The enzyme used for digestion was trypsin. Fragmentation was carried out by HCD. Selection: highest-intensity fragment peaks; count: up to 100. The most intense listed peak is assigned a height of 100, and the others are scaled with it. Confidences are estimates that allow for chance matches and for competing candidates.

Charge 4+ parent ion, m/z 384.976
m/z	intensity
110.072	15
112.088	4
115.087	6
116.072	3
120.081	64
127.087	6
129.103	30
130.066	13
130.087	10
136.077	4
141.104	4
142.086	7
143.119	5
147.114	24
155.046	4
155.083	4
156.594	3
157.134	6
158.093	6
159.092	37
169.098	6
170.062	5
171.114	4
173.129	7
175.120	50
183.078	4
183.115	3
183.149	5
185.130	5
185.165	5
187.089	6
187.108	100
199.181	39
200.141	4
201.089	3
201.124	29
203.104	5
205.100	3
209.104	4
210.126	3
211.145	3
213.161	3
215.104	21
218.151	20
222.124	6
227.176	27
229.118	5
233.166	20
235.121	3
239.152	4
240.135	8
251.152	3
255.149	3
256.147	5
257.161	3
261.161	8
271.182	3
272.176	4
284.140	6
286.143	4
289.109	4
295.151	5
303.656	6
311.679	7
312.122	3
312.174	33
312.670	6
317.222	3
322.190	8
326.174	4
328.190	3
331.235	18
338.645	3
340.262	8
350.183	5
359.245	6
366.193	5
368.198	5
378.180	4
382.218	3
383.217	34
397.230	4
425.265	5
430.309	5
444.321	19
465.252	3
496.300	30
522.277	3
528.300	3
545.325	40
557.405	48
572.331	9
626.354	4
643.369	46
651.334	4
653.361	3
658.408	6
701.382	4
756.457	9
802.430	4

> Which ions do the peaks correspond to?
y1 +R	175.120
y2 +H	312.174
y2++	156.594
y3 +A	383.217
y4 +L	496.300
y5 +F	643.369
y5++	322.190
y6 +I	756.457
b2 +QK	257.161
y1-NH3	158.093
y2-NH3	295.151
y3-NH3	366.193
b2-H2O	239.152
b2-NH3	240.135
b3-NH3	368.198
b4-NH3	465.252
b5-NH3	651.334
b6-H2O++	382.218
imm H	110.072
imm R-NH3	112.088
imm F	120.081
imm W	159.092

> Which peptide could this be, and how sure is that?
  QKQPWLIFLAHR - near certain, 99%

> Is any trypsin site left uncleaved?
1; cleavage was missed after K2.

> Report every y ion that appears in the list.
y1, y2, y3, y4, y5 and y6.

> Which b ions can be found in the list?
b2.

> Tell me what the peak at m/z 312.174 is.
m/z 312.174 is identified as y2, representing the last 2 residues (HR), charge 1+.